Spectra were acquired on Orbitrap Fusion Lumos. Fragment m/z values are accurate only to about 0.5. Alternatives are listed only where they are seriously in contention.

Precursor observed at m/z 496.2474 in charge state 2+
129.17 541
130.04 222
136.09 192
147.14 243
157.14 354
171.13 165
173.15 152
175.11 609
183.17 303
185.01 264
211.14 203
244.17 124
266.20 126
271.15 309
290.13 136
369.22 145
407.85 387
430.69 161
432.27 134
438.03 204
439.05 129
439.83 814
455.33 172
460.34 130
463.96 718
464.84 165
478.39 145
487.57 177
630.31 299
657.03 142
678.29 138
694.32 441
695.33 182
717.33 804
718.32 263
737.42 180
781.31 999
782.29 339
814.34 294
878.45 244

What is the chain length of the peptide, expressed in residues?
The peptide has 9 residues.

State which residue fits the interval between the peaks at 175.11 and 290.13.
Between the peaks lies a gap of 115.02, matching aspartate (D), for which the residue mass is 115.03.

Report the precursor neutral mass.
990.480 Da, which is the difference m/z − 1.00728 multiplied by 2.

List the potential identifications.
LPSGTVM[+15.9949]DR (prob. 99%)

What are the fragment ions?
157.14 y1-H2O, 175.11 y1, 183.17 a2, 211.14 b2, 290.13 y2, 439.83 y8++, 487.57 parent-H2O++, 694.32 y6, 695.33 y6 isotope, 781.31 y7, 782.29 y7 isotope, 878.45 y8

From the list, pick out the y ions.
y1, y2, y6, y7 and y8.